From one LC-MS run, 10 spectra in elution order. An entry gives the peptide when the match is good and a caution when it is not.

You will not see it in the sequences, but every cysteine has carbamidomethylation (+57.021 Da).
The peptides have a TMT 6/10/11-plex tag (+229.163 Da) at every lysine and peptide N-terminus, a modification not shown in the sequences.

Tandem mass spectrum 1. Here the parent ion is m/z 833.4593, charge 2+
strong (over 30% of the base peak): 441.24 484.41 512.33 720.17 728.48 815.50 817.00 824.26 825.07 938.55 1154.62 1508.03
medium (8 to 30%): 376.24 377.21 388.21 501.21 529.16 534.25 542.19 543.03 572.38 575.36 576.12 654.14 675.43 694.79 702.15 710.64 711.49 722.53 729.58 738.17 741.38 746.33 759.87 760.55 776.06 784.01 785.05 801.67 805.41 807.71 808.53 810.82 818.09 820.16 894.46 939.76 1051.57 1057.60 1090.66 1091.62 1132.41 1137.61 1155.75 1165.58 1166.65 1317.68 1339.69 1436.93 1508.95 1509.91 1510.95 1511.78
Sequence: PNAPLTDLNPAASR
Confidence: very high, 99%
Modified residues: only the fixed ones
Chemical formula: C69[13C]4H121N20[15N]O23
Error: -0.5 ppm
Species: Homo sapiens
Precursor neutral mass: 1664.904 Da
Labelled peaks: b2 = 441.24, a3 = 484.41, y5 = 501.21, b3 = 512.33, b5 = 722.53, y7 = 728.48, y7 isotope = 729.58, b6-H2O = 805.41, precursor-H2O++ = 824.26, b7 = 938.55, b8 = 1051.57, y10 = 1057.60, y11-NH3 or a9 = 1137.61, y11 = 1154.62, y11 isotope = 1155.75, b9 = 1165.58, b9 isotope = 1166.65, y13 = 1339.69

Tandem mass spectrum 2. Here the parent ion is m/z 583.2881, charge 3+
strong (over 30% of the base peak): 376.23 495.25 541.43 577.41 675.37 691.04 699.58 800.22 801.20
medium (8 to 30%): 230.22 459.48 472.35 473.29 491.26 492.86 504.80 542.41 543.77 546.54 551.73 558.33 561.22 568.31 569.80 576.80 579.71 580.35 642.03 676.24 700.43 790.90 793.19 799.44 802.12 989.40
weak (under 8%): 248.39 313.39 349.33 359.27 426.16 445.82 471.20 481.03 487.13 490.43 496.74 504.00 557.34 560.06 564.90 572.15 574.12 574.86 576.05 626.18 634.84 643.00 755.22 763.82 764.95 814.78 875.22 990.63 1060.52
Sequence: unidentified
Precursor neutral mass: 1746.842 Da

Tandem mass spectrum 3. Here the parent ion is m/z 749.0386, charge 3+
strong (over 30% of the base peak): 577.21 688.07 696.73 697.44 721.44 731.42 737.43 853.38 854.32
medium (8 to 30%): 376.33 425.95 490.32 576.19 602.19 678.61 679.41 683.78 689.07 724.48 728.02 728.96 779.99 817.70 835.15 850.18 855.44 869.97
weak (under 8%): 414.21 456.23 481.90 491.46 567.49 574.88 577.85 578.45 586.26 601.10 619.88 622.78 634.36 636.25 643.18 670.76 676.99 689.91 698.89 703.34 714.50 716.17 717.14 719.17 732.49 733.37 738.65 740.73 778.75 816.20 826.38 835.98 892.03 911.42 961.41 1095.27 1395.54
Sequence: VTFFEPGSGDEN(deam)GTSNK
Confidence: high, 85%
Also possible: VTFFEPGSGDENGTSN(deam)K, very low, 10%
The fragments leave the site open.
Modified residues: deamidation on N12
Chemical formula: C92[13C]8H151N21[15N]2O35
Error: -0.5 ppm
Species: Homo sapiens
Precursor neutral mass: 2244.094 Da
Labelled peaks (first sequence): y1 = 376.33, y6++ = 425.95, y2 = 490.32, y2 isotope = 491.46, y9++ or b9++ = 576.19, y3 or b3 = 577.21, y10++ = 619.88, y4 = 678.61, y12++ = 696.73, b4 = 724.48, y14++ or b14++ = 835.15, y6 = 850.18, b5 = 853.38, b5 isotope = 854.32, y7-H2O = 961.41, b11 = 1395.54

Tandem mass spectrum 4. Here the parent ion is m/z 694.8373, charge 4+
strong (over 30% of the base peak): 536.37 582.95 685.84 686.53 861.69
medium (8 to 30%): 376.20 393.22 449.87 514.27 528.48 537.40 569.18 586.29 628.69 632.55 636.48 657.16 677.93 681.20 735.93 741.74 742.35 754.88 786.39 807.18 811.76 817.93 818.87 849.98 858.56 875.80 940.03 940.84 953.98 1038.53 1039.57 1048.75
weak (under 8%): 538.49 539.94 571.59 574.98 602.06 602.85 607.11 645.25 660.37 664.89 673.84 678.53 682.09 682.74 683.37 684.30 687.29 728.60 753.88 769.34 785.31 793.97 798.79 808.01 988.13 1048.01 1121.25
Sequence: CPVAQLEQDDQVSPSSTFCK, carrying a sodium ion in place of a proton (+21.982 Da) at an undetermined site
Confidence: high, 90%
Species: Homo sapiens
Precursor neutral mass: 2775.320 Da
Labelled peaks: y1 = 376.20, y7++ = 528.48, y2 = 536.37, y2 isotope = 537.40, b3 = 586.29, y3 = 683.37, y10++ = 685.84, y11++ = 753.88, b5 = 785.31, y12++ = 811.76, b12++ = 817.93, b13++ = 861.69, y13++ = 875.80, y14++ = 940.03, y7-NH3 or b17-H2O++ = 1038.53, b18++ = 1121.25

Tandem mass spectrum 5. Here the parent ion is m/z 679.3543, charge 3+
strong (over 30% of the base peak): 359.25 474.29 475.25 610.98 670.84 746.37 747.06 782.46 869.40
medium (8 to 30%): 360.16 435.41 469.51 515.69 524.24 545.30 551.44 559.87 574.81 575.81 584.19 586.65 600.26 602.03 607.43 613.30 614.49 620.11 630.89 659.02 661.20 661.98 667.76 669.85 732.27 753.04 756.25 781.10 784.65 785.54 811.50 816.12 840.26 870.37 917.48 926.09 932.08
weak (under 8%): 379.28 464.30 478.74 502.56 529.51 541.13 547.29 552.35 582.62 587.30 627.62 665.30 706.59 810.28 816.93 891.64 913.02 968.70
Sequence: GVVEAAISYTGDVADPSR
Confidence: very high, 99%
Modified residues: only the fixed ones
Chemical formula: C85[13C]4H143N22[15N]O31
Error: -0.7 ppm
Species: Homo sapiens
Precursor neutral mass: 2035.041 Da
Labelled peaks: y3 = 359.25, y3 isotope = 360.16, y4 = 474.29, y5 = 545.30, b9-H2O++ = 551.44, y11++ = 584.19, b10-H2O++ = 602.03, b10++ = 610.98, b4 = 614.49, b13++ = 746.37, b6 = 756.25, b7 = 869.40, b7 isotope = 870.37, y9 = 917.48

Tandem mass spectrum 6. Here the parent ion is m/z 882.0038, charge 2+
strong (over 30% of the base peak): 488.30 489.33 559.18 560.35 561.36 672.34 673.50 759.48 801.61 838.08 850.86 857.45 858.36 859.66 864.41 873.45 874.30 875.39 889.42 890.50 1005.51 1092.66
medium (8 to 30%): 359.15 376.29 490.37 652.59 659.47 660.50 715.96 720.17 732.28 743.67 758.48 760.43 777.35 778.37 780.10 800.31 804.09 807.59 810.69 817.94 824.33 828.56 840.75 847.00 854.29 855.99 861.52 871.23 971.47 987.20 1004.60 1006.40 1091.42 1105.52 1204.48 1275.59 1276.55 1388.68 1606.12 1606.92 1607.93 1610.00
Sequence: EEAISN(deam)MVVALK
Confidence: very high, 98%
Modified residues: deamidation on N6
Chemical formula: C72[13C]8H137N15[15N]2O24S
Error: -1.2 ppm
Precursor neutral mass: 1761.993 Da
Labelled peaks: b1 = 359.15, y1 = 376.29, b2 = 488.30, y2 = 489.33, y2 isotope = 490.37, b3 = 559.18, y4 = 659.47, b4 = 672.34, y5 = 758.48, b5 = 759.48, b6 = 874.30, b6 isotope = 875.39, y6 = 889.42, y7 = 1004.60, b7 = 1005.51, b7 isotope = 1006.40, y8 = 1091.42, y9 = 1204.48, y10 = 1275.59, y10 isotope = 1276.55

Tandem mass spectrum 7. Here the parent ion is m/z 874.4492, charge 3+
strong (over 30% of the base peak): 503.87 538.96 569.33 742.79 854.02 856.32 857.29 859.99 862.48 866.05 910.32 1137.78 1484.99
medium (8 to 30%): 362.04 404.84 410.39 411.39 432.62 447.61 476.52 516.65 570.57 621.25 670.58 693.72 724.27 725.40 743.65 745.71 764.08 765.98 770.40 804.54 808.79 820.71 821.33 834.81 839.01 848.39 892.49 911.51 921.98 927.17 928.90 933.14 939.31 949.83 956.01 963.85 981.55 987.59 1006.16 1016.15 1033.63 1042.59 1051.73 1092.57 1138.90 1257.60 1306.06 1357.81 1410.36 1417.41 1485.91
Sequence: HGN(deam)GQPANMPEYNAPALLELVR
Confidence: high, 90%
Also possible: HGNGQ(deam)PANMPEYNAPALLELVR, very low, 5%
The fragments leave the site open.
Modified residues: deamidation on N3
Chemical formula: C112[13C]4H182N31[15N]O35S
Error: -0.5 ppm
Species: Homo sapiens
Precursor neutral mass: 2620.326 Da
Labelled peaks (first sequence): b6++ = 411.39, b8++ = 503.87, b9++ = 569.33, b5 = 724.27, b5 isotope = 725.40, y13++ = 742.79, b12++ = 764.08, y14++ = 808.79, b13++ = 820.71, b6 = 821.33, b14++ = 856.32, b7 or y8-H2O = 892.49, y8 = 910.32, y8 isotope = 911.51, y17++ = 949.83, y9 = 981.55, y13 = 1484.99, y13 isotope = 1485.91

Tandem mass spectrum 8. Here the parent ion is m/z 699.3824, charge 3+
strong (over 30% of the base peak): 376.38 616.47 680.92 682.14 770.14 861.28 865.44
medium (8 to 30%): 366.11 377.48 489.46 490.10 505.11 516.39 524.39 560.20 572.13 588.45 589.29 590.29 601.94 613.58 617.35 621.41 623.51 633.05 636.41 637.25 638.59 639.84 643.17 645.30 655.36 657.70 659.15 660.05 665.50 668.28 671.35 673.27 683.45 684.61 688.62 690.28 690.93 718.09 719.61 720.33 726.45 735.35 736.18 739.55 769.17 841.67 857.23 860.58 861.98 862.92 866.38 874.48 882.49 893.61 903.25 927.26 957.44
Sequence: unassigned
Precursor neutral mass: 2095.125 Da

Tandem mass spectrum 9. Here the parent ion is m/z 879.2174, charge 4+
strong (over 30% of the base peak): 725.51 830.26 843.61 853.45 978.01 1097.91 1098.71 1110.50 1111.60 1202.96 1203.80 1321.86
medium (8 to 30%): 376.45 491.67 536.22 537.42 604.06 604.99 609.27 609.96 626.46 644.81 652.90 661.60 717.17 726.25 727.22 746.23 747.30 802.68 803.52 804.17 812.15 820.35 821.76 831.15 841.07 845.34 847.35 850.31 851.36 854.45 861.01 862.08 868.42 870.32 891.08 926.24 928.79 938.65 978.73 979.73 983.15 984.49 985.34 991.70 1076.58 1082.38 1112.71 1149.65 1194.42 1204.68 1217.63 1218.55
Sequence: ALVLVQEQPLPEPVLPEQSPAAQDSCLEAR
Confidence: high, 90%
Modified residues: only the fixed ones
Chemical formula: C151[13C]4H254N39[15N]O50S
Error: +0.5 ppm
Species: Homo sapiens
Precursor neutral mass: 3512.840 Da
Labelled peaks: b4 = 626.46, y12++ = 652.90, b5 = 725.51, y15++ = 830.26, y7 = 850.31, b6 = 853.45, b6 isotope = 854.45, b15++ = 928.79, y18++ = 984.49, y20++ = 1097.91, b8 = 1110.50, b8 isotope = 1111.60, y22++ = 1202.96, y11 = 1217.63, y11 isotope = 1218.55

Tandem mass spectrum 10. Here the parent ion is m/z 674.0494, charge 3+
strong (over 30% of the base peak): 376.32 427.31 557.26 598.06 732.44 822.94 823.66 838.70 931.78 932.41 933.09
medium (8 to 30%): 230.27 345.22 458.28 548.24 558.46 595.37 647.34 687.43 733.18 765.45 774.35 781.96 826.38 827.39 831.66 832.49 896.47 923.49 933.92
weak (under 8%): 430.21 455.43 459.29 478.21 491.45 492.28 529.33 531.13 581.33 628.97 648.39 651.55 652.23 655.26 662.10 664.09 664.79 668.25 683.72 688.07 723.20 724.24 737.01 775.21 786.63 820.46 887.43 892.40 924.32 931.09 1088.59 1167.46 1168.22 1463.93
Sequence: none found
Precursor neutral mass: 2019.126 Da

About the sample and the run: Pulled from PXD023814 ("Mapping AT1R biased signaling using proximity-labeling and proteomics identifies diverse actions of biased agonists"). The sample was taken from Homo sapiens. Enzymatic digestion was performed using trypsin. Peptides were fragmented with CID. Fragment tolerance: 0.5 m/z.